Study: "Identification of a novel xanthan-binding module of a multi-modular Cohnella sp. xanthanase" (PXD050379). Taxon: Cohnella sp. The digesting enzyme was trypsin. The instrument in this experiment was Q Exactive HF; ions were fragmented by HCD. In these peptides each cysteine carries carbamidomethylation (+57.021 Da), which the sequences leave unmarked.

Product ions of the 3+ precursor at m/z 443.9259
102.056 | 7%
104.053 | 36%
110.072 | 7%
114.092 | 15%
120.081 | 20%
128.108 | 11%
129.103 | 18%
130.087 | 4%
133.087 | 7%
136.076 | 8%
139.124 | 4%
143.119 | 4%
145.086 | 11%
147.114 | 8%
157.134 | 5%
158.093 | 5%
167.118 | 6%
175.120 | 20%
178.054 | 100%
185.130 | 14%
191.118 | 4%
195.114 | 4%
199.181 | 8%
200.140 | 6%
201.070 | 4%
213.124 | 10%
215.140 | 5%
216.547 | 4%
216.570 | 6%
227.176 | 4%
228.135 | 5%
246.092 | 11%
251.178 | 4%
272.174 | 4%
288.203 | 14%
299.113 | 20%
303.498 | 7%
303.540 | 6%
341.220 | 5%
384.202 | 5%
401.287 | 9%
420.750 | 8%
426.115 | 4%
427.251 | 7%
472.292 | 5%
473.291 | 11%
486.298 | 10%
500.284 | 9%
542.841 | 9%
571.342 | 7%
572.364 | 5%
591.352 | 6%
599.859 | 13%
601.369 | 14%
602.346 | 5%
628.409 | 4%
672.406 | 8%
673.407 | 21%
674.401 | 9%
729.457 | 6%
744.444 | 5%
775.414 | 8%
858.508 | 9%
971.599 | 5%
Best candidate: MNLLEKEALIR
Reliability: 99%
Runners-up: none close
Modified residues: none | Monoisotopic mass: 1328.7486 Da | Error: +5.5 ppm | Share of listed intensity explained: 29% | Cleavages seen: 9 of 10 | From protein: Adenosine 5'-phosphosulfate reductase (cysH, A0ABT6T9C4) | Observed mass: 1328.756 Da | Order not fixed by the main ion series: E7-A8
Peaks accounted for:
104.05 imm. M
175.12 y1
601.37 y5
288.20 y2
599.86 y10++
246.09 b2
486.30 y8++
858.51 y7
542.84 y9++
401.29 y3
420.75 y7-H2O++
102.06 imm. E
729.46 y6
591.35 y10-NH3++
158.09 y1-NH3
971.60 y8
341.22 int. NLL